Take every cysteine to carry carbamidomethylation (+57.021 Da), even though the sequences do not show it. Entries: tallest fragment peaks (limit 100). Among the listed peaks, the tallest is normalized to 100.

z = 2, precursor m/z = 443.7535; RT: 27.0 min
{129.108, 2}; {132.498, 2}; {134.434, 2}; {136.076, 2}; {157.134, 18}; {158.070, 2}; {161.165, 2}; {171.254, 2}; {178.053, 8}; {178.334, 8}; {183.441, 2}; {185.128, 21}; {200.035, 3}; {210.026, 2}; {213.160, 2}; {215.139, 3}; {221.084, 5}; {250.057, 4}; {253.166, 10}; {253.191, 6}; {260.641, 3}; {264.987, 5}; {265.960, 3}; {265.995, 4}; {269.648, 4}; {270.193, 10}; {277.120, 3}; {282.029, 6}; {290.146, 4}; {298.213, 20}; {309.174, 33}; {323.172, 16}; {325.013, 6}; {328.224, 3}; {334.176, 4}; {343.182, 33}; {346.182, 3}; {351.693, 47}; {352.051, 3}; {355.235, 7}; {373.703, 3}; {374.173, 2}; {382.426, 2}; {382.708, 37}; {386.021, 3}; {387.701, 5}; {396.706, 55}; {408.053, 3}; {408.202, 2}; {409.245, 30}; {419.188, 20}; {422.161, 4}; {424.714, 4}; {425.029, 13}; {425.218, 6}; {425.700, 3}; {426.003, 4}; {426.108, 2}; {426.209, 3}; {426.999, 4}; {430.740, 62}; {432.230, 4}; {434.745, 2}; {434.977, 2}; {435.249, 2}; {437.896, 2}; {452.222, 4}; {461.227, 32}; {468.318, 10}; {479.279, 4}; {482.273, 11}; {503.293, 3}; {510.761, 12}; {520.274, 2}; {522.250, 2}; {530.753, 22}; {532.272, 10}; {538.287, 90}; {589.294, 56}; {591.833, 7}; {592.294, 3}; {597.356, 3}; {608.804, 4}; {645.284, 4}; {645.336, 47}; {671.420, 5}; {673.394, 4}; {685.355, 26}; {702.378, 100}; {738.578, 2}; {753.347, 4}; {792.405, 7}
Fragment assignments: a2 = 157.134; b2 = 185.128; y2 = 290.146; b3 = 298.213; y6-17^2 = 343.182; y6^2 = 351.693; b4 = 355.235; y3 = 419.188; precursor-18^2 = 434.745; precursor-18^2+i = 435.249; b5 = 468.318; y4 = 532.272; y5 = 589.294; b6 = 597.356; y6-17 = 685.355; y6 = 702.378
What it could be:
1) AILGLEDR 0.95
PTMs: none; Monoisotopic mass: 885.4920 Da; Precursor error: +0.5 ppm; Explained intensity: 35%; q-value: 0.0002; Observed mass: 885.492 Da; Peptide ends: one end was not made by the enzyme

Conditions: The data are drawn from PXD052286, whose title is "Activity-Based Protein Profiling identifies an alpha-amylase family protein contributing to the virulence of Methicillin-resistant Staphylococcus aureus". The sample was obtained from Staphylococcus aureus. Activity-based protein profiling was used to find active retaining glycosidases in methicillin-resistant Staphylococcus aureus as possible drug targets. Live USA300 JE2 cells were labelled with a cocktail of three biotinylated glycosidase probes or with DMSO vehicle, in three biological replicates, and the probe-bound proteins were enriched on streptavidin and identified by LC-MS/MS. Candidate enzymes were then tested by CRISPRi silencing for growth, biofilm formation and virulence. Recorded for this sample: strain: USA300 JE2; material: cells; medium: tryptic soy agar with 100 mM MgCl2; time: 24 h growth; extract: streptavidin enrichment of probe-labelled proteins. The enzyme used for digestion was trypsin. The mass spectrometer used was LTQ Orbitrap, with CID as the fragmentation method.